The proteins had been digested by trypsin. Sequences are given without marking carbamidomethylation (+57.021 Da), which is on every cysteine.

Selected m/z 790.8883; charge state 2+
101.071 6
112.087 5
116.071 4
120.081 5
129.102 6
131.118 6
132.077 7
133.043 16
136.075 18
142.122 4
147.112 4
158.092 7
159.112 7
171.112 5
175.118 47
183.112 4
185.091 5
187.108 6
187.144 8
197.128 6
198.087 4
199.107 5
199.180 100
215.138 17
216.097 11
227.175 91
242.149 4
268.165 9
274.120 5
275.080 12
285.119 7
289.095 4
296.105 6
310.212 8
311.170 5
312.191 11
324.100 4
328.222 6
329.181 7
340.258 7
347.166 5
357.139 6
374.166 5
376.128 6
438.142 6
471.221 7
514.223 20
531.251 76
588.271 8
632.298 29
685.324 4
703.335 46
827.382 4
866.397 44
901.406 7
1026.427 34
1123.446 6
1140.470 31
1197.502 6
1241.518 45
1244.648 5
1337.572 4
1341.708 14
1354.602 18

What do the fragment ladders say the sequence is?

The precursor at m/z 790.8883 with charge 2+ has a neutral mass of 1579.762 Da.

y series from the C-terminal end, starting value H2O + H+ (19.018):
y1 175.118: +156.100 = R
y3 347.166: +172.048 = a gap (could be D + G, in either order)
y5 531.251: +184.085 = a gap (could be P + S, in either order)
y6 632.298: +101.047 = T
y7 703.335: +71.037 = A
y8 866.397: +163.062 = Y
y9 1026.427: +160.030 = C(+57.02)
y10 1140.470: +114.043 = N
y11 1241.518: +101.048 = T
y12 1354.602: +113.084 = L/I
Remainder from the last y ion to MH+: 226.17 = perhaps L/I + L/I

Reading the b ions from the N-terminus, with a proton (1.007) as the start:
b2 227.175: +226.168 = perhaps L/I + L/I
b3 340.258: +113.083 = L/I

So far the sequence reads (226.168 Da)LTNCYAT(184.085 Da)(172.048 Da)R, with masses in place of the unread parts. Read L as L or I.

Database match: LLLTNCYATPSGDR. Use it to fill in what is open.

- LL: calculated 226.168, observed 226.168
- PS: calculated 184.085, observed 184.085
- GD: calculated 172.048, observed 172.048
Its calculated mass is 1579.766 Da, and the precursor gives 1579.762.

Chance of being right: 99%
Fragment annotation:
112.09 R-NH3 immonium
133.04 C(cam) immonium
136.08 Y immonium
158.09 y1-NH3
171.11 int TP-CO
175.12 y1
185.09 int PS
187.14 int LT-CO
197.13 int LT-H2O
198.09 int TN-H2O
199.11 int TP
199.18 a2
215.14 int LT
216.10 int TN
227.18 b2
275.08 int NC
296.11 int CY-CO
310.21 int LLT-H2O
311.17 int LTN-H2O
324.10 int CY
328.22 int LLT
329.18 int LTN
340.26 b3
347.17 y3
357.14 int PSGD
376.13 int TNC
438.14 int NCY
514.22 y5-NH3
531.25 y5
632.30 y6
685.32 y7-H2O
703.34 y7
866.40 y8
1026.43 y9
1123.45 y10-NH3
1140.47 y10
1241.52 y11
1337.57 y12-NH3
1354.60 y12